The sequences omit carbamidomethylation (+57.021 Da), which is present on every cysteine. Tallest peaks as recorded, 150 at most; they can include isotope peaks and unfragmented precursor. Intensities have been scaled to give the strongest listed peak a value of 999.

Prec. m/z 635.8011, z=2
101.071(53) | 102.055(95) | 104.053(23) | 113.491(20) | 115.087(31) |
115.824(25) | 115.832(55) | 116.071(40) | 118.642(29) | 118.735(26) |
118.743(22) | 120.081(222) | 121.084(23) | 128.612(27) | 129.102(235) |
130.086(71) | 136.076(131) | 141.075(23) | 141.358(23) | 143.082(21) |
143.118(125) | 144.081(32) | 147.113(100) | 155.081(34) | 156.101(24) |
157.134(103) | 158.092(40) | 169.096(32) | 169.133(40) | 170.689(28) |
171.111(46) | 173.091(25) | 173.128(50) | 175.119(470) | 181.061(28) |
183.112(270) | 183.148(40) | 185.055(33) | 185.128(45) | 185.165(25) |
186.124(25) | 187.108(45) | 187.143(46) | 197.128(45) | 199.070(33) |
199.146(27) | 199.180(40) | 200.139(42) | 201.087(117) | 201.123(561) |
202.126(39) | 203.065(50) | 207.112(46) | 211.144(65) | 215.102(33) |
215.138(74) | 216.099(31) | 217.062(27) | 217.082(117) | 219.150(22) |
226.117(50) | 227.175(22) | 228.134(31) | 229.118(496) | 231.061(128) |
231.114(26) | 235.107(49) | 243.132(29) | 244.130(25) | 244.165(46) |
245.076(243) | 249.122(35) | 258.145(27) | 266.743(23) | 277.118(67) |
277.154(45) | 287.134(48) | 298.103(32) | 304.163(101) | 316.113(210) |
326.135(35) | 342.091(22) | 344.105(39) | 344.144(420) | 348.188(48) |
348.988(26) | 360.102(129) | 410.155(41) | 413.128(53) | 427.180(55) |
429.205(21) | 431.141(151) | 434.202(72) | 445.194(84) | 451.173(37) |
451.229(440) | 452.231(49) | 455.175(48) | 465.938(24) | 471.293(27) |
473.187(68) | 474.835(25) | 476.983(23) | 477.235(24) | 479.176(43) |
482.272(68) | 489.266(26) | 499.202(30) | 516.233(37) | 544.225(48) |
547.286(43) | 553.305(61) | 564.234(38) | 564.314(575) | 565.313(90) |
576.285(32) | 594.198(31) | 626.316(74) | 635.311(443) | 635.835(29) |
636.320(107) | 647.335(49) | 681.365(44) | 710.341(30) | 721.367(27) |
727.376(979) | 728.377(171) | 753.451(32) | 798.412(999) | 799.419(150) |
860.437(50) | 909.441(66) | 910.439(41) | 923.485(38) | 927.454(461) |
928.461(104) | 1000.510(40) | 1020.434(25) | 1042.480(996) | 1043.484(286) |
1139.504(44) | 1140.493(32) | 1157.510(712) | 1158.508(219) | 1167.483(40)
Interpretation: LDDEAYLFER - 99%
Modified residues: none
Error: -0.1 ppm
Matched intensity: 72%
Backbone bonds with an ion: 9 of 9
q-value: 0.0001
Observed mass: 1269.588 Da
Stretches of unproven order: none
Annotated peaks: 175.12 = y1, 304.16 = y2, 451.23 = y3, 564.31 = y4, 727.38 = y5, 798.41 = y6, 927.45 = y7, 1042.48 = y8, 1157.51 = y9, 229.12 = b2, 344.14 = b3, 473.19 = b4, 544.23 = b5, 158.09 = y1-NH3, 287.13 = y2-NH3, 434.20 = y3-NH3, 547.29 = y4-NH3, 909.44 = y7-H2O, 1139.50 = y9-H2O, 1140.49 = y9-NH3, 326.14 = b3-H2O, 455.18 = b4-H2O, 201.12 = a2, 445.19 = a4, 173.09 = internal EA-CO, 201.09 = internal EA, 203.07 = internal DD-CO, 207.11 = internal AY-CO, 217.08 = internal DE-CO, 231.06 = internal DD, 235.11 = internal AY, 245.08 = internal DE, 249.12 = internal FE-CO, 277.12 = internal FE, 277.15 = internal YL, 298.10 = internal DEA-H2O, 316.11 = internal DEA, 342.09 = internal DDE-H2O, 348.19 = internal AYL, 360.10 = internal DDE, 431.14 = internal DDEA, 477.24 = internal EAYL, 479.18 = internal DEAY, 102.06 = imm E, 120.08 = imm F, 136.08 = imm Y, 121.08 = imm F isotope, 202.13 = a2 isotope, 452.23 = y3 isotope, 565.31 = y4 isotope, 728.38 = y5 isotope, 799.42 = y6 isotope, 910.44 = y7-H2O isotope, 928.46 = y7 isotope, 1043.48 = y8 isotope, 1158.51 = y9 isotope

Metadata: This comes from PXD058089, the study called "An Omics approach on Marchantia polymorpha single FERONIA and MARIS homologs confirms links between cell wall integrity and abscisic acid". Source species: Marchantia polymorpha. Conditions of this sample: run type: fraction series; material: thallus with rhizoids; pooled conditions: Tak-1, Tak-2, Mpfer-1, Mpmri-1; extract: strong cation exchange fractionation; fraction: SCX fraction 6. Proteins were proteolysed with trypsin. Instrument: Q Exactive Plus (fragmentation by HCD).